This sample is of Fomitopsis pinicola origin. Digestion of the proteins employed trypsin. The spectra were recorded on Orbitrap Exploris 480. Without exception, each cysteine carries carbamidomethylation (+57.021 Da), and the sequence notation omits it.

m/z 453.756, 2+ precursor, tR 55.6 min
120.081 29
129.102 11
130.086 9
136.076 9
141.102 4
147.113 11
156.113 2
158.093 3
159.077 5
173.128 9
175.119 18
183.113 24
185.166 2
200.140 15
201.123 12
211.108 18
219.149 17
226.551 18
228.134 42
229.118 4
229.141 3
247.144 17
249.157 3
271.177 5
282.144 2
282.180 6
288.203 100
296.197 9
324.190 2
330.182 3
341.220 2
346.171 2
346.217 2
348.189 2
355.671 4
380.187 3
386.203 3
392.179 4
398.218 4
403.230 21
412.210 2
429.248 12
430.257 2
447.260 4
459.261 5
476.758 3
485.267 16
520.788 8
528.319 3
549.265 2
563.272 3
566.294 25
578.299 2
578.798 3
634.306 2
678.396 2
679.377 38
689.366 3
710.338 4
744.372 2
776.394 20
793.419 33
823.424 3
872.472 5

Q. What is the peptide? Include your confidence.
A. LNLYDIR, probability 0.99

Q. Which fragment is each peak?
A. 136.08 imm. Y, 158.09 y1-NH3, 175.12 y1, 200.14 a2, 201.12 internal DI-CO, 211.11 b2-NH3, 228.13 b2, 229.12 internal DI, 271.18 y2-NH3, 288.20 y2, 324.19 b3-NH3, 341.22 b3, 386.20 y3-NH3, 392.18 internal LYD, 403.23 y3, 549.27 y4-NH3, 566.29 y4, 679.38 y5, 776.39 y6-NH3, 793.42 y6

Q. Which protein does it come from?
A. malate dehydrogenase (DAEQUDRAFT_747655, A0A165L631, Daedalea quercina), residues 52 to 58; number of other genes with the same peptide: 1.

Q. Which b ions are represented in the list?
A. b2 and b3.

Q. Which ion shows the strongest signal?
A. The signal at m/z 288.203 is annotated y2: the last 2 residues (IR), charge 1+.

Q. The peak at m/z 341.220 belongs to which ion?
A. That peak, m/z 341.220, is b3: the first 3 residues (LNL), charge 1+.